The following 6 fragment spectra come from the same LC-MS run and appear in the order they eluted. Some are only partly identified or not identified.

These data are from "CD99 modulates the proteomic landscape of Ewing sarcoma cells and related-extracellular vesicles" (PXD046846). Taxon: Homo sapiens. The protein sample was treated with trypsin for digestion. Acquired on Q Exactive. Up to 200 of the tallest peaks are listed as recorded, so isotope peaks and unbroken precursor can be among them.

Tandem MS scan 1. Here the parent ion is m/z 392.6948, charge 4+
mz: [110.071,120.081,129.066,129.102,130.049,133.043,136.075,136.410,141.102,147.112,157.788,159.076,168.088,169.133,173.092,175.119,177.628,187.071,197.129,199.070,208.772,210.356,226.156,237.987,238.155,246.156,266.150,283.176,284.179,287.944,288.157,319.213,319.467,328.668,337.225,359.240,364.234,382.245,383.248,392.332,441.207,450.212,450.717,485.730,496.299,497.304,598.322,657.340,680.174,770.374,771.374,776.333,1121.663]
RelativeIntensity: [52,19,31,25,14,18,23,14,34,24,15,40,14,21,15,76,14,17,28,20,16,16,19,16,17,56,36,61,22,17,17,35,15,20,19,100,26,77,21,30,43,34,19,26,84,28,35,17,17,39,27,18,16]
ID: [+57.0215]-KPVTDAENC[+57.0215]HLAR (low) / K[+57.0215]PVTDAENC[+57.0215]HLAR (very low) / KPVTD[+57.0215]AENC[+57.0215]HLAR (very low)
The peaks do not settle the modification site.
Fragment assignments, assuming the first: 110.071 = imm H, 133.043 = imm C(cam), 159.076 = int. DA-CO, 169.133 = int. PV-CO, 175.119 = y1, 187.071 = int. DA, 197.129 = int. PV, 246.156 = y2, 266.150 = b2-NH3, 283.176 = b2, 284.179 = b2 isotope, 328.668 = y5++, 359.240 = y3, 364.234 = b3-H2O, 382.245 = b3, 383.248 = b3 isotope, 441.207 = y7-H2O++, 450.212 = y7++, 450.717 = y7++ isotope, 485.730 = y8++, 496.299 = y4, 497.304 = y4 isotope, 598.322 = b5, 770.374 = y6, 771.374 = y6 isotope

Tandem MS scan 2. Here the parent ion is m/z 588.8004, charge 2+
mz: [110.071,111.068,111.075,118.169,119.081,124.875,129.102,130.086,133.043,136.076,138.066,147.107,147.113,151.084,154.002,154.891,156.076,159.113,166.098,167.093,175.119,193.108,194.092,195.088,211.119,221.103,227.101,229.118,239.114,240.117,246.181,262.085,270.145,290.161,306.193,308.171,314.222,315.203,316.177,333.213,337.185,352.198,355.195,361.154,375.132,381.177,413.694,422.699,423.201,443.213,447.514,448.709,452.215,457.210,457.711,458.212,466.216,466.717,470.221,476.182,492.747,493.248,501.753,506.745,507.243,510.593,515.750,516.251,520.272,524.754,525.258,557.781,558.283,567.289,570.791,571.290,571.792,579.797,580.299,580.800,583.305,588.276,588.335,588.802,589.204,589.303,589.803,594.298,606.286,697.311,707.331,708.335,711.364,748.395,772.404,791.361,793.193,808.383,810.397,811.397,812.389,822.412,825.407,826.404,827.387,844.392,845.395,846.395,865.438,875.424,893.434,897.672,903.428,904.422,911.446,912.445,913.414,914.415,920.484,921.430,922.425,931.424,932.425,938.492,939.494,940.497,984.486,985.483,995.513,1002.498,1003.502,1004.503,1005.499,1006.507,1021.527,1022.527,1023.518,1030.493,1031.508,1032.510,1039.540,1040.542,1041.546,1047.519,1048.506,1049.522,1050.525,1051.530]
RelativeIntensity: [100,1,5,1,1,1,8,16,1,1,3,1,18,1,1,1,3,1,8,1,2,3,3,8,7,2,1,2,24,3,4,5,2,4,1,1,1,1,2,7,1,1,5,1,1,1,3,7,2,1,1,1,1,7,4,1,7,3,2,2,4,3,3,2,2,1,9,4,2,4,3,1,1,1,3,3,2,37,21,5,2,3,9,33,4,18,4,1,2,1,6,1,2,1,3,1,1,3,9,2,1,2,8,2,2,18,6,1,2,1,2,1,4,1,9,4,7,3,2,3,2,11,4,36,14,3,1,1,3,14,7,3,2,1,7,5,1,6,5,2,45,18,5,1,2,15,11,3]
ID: HTLNQIDSVK plus a sodium ion in place of a proton (+21.982 Da), site not determined (fairly high)
Taxon: Bos taurus
Fragment assignments: 110.071 = imm H, 111.075 = imm H isotope, 129.102 = y1-H2O, 130.086 = y1-NH3, 147.113 = y1, 211.119 = a2, 221.103 = b2-H2O, 239.114 = b2, 240.117 = b2 isotope, 246.181 = y2, 315.203 = y3-H2O, 333.213 = y3, 352.198 = b3, 413.694 = b7-H2O++, 422.699 = b7++, 423.201 = b7++ isotope, 452.215 = y4-H2O, 457.210 = b8-H2O++, 457.711 = b8-H2O++ isotope, 458.212 = b8-H2O++ 2nd isotope, 466.216 = b8++, 466.717 = b8++ isotope, 470.221 = y4, 506.745 = b9-H2O++, 507.243 = b9-H2O++ isotope, 515.750 = b9++, 516.251 = b9++ isotope, 520.272 = y9++, 579.797 = parent-H2O++, 580.299 = parent-H2O++ isotope, 580.800 = parent-H2O++ 2nd isotope, 583.305 = y5, 588.802 = parent++, 589.303 = parent++ isotope, 589.803 = parent++ 2nd isotope, 594.298 = b5, 711.364 = y6, 808.383 = y7-NH3, 825.407 = y7, 826.404 = y7 isotope, 844.392 = b7, 845.395 = b7 isotope, 846.395 = b7 2nd isotope, 903.428 = a8, 913.414 = b8-H2O, 914.415 = b8-H2O isotope, 920.484 = y8-H2O, 931.424 = b8, 932.425 = b8 isotope, 938.492 = y8, 939.494 = y8 isotope, 940.497 = y8 2nd isotope, 1002.498 = a9, 1003.502 = a9 isotope, 1004.503 = a9 2nd isotope, 1005.499 = a9 3rd isotope, 1021.527 = y9-H2O, 1022.527 = y9-H2O isotope, 1030.493 = b9, 1039.540 = y9, 1040.542 = y9 isotope, 1041.546 = y9 2nd isotope

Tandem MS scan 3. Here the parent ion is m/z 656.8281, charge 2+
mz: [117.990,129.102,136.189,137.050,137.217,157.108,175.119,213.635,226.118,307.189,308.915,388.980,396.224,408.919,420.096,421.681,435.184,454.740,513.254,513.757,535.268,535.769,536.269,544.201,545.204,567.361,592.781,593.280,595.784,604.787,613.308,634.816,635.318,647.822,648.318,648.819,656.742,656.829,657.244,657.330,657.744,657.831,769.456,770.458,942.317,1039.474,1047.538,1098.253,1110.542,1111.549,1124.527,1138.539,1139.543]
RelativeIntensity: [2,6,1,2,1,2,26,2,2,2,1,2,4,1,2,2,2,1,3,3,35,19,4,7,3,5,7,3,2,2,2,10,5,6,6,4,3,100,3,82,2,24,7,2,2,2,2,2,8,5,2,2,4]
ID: KDYDTTPPVVR and a sodium ion in place of a proton (+21.982 Da), position not fixed by the fragments (fairly high)
Taxon: Bos taurus
Fragment assignments: 157.108 = y1-H2O, 175.119 = y1, 544.201 = b4, 545.204 = b4 isotope, 567.361 = y5, 592.781 = y10++, 593.280 = y10++ isotope, 647.822 = parent-H2O++, 648.318 = parent-NH3++, 648.819 = parent-NH3++ isotope, 656.829 = parent++, 657.330 = parent++ isotope, 657.831 = parent++ 2nd isotope, 769.456 = y7, 770.458 = y7 isotope, 1039.474 = b9, 1047.538 = y9, 1110.542 = a10, 1111.549 = a10 isotope, 1138.539 = b10

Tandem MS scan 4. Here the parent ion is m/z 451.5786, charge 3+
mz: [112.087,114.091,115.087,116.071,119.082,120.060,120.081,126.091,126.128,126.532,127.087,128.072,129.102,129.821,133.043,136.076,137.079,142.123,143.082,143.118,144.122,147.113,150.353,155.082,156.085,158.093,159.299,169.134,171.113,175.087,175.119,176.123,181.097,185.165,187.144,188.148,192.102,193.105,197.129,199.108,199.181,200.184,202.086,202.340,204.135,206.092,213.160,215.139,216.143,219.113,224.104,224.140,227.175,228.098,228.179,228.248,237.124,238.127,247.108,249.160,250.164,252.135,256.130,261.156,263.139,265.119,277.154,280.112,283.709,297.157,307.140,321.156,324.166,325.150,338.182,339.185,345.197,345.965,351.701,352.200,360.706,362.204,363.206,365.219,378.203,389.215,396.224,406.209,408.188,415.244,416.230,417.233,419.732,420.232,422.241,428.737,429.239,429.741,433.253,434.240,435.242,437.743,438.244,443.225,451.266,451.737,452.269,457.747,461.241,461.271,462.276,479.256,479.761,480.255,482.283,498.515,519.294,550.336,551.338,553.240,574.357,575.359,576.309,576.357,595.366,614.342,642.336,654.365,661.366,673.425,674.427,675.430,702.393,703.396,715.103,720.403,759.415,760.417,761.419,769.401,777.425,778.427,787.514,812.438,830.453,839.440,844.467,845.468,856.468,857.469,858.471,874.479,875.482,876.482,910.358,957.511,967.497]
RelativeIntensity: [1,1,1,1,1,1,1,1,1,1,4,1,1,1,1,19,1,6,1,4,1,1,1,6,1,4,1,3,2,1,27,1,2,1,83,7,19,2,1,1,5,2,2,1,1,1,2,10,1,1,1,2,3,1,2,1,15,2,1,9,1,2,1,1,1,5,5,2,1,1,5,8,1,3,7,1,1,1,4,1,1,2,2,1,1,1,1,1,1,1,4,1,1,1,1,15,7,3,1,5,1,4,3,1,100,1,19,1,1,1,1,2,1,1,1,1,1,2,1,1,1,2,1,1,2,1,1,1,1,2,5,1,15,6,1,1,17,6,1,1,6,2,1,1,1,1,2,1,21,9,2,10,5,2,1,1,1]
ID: TIYTPGST[-18.0106]VLYR (low) / TIYTPGS[-18.0106]TVLYR (very low)
The peaks do not settle the modification site.
Fragment assignments, assuming the first: 112.087 = imm R-NH3, 127.087 = int. PG-CO, 136.076 = imm Y, 137.079 = imm Y isotope, 155.082 = int. PG, 156.085 = int. PG isotope, 158.093 = y1-NH3, 171.113 = int. TP-CO, 175.119 = y1, 176.123 = y1 isotope, 181.097 = int. TP-H2O, 185.165 = int. VL-CO, 187.144 = a2, 188.148 = a2 isotope, 197.129 = b2-H2O, 199.108 = int. TP, 213.160 = int. VL, 215.139 = b2, 216.143 = b2 isotope, 228.098 = int. GST[-18.0106], 237.124 = int. YT-CO, 238.127 = int. YT-CO isotope, 247.108 = int. YT-H2O, 249.160 = int. IY-CO, 250.164 = int. IY-CO isotope, 256.130 = int. TPG, 265.119 = int. YT, 277.154 = int. IY, 321.156 = y2-NH3, 325.150 = int. PGST[-18.0106], 338.182 = y2, 339.185 = y2 isotope, 351.701 = y6-H2O++, 352.200 = y6-H2O++ isotope, 360.706 = y6++, 378.203 = b3, 389.215 = y7++, 428.737 = y8-H2O++, 429.239 = y8-H2O++ isotope, 429.741 = y8-H2O++ 2nd isotope, 433.253 = y3-H2O, 434.240 = y3-NH3, 435.242 = y3-NH3 isotope, 437.743 = y8++, 438.244 = y8++ isotope, 461.241 = b4-H2O, 550.336 = y4, 551.338 = y4 isotope, 576.309 = b5, 702.393 = y6-H2O, 703.396 = y6-H2O isotope, 720.403 = y6, 759.415 = y7-H2O, 760.417 = y7-H2O isotope, 761.419 = y7-H2O 2nd isotope, 777.425 = y7, 778.427 = y7 isotope, 856.468 = y8-H2O, 857.469 = y8-H2O isotope, 858.471 = y8-H2O 2nd isotope, 874.479 = y8, 875.482 = y8 isotope, 876.482 = y8 2nd isotope, 957.511 = y9-H2O

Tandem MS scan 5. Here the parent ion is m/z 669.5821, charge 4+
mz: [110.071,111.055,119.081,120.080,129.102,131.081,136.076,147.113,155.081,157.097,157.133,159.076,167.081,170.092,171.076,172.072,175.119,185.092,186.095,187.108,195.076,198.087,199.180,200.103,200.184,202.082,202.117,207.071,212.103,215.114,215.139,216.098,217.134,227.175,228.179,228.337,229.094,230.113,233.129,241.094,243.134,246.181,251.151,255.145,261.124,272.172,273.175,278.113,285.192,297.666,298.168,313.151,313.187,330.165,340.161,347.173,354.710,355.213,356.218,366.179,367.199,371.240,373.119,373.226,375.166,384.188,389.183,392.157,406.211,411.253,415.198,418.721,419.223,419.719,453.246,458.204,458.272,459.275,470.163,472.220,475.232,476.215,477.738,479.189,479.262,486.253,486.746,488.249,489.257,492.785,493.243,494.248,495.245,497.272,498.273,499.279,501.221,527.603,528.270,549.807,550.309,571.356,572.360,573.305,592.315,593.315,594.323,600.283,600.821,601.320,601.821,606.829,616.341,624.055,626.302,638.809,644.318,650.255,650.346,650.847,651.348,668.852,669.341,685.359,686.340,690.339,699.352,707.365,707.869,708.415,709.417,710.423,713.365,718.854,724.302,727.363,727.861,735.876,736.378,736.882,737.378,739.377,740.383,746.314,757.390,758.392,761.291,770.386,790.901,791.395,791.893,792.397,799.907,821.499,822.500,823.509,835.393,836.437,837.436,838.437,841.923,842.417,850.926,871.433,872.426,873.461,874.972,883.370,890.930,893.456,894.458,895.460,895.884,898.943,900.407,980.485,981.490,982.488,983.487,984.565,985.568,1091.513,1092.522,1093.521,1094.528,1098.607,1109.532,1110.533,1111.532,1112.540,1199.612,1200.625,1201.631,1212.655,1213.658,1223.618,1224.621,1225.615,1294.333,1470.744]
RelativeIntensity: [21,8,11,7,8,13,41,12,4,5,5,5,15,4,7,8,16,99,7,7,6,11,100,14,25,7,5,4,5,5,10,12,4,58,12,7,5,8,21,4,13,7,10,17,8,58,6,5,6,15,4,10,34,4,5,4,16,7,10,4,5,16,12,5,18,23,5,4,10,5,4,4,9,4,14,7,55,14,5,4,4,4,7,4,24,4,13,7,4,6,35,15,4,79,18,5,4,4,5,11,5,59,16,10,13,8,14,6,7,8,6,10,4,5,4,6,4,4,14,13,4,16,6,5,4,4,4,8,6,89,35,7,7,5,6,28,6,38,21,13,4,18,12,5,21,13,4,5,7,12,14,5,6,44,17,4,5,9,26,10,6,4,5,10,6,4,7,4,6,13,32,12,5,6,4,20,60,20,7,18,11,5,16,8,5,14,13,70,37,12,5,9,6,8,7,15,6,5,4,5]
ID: [+57.0215]-TMQALPYNTQGNSNNYLHLSVPR (medium)
Fragment assignments: 110.071 = imm H, 131.081 = a1, 136.076 = imm Y, 159.076 = b1, 175.119 = y1, 255.145 = y2-NH3, 272.172 = y2, 273.175 = y2 isotope, 313.187 = int. QAL, 354.710 = y6++, 355.213 = y6++ isotope, 371.240 = y3, 375.166 = int. PYN, 392.157 = int. NNY, 411.253 = y7++, 458.272 = y4, 459.275 = y4 isotope, 476.215 = int. PYNT, 479.189 = int. SNNY, 488.249 = int. LPYN, 489.257 = int. LPYN isotope, 492.785 = y8++, 549.807 = y9++, 550.309 = y9++ isotope, 571.356 = y5, 572.360 = y5 isotope, 606.829 = y10++, 650.346 = y11++, 650.847 = y11++ isotope, 651.348 = y11++ 2nd isotope, 699.352 = b6, 707.365 = y12++, 707.869 = y12++ isotope, 708.415 = y6, 709.417 = y6 isotope, 710.423 = y6 2nd isotope, 727.363 = y13-NH3++, 727.861 = y13-NH3++ isotope, 735.876 = y13++, 736.378 = y13++ isotope, 736.882 = y13++ 2nd isotope, 737.378 = y13++ 3rd isotope, 790.901 = y14-H2O++, 791.395 = y14-NH3++, 791.893 = y14-NH3++ isotope, 792.397 = y14-NH3++ 2nd isotope, 799.907 = y14++, 821.499 = y7, 822.500 = y7 isotope, 823.509 = y7 2nd isotope, 841.923 = y15-NH3++, 842.417 = y15-NH3++ isotope, 898.943 = y16-NH3++, 984.565 = y8, 985.568 = y8 isotope, 1098.607 = y9, 1212.655 = y10, 1213.658 = y10 isotope, 1470.744 = y13

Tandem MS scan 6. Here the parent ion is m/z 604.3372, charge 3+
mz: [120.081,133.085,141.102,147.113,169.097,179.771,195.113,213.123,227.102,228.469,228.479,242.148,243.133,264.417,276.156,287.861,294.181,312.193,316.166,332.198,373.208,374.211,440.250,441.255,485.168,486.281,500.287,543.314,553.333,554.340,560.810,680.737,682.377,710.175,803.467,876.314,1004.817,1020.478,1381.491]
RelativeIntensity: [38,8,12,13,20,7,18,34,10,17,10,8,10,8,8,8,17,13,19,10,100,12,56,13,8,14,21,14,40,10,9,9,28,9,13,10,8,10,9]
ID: [+26.0157]-VSVQLEASPAFLAVPEK (fairly high)
Mods: an acetaldehyde adduct on the N-terminus
Monoisotopic mass: 1809.9877 Da
Bonds covered: 11 of 16
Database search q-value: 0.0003
Taxon: Bos taurus
Fragment assignments: 120.081 = imm F, 141.102 = int. PA-CO, 147.113 = y1, 169.097 = int. PA, 195.113 = b2-H2O, 213.123 = b2, 227.102 = int. PE, 242.148 = int. QL, 243.133 = int. LE, 276.156 = y2, 294.181 = b3-H2O, 312.193 = b3, 316.166 = int. PAF, 332.198 = int. AFL, 373.208 = y3, 374.211 = y3 isotope, 440.250 = b4, 441.255 = b4 isotope, 486.281 = y9++, 500.287 = int. PAFLA, 543.314 = y5, 553.333 = b5, 554.340 = b5 isotope, 682.377 = b6, 803.467 = y7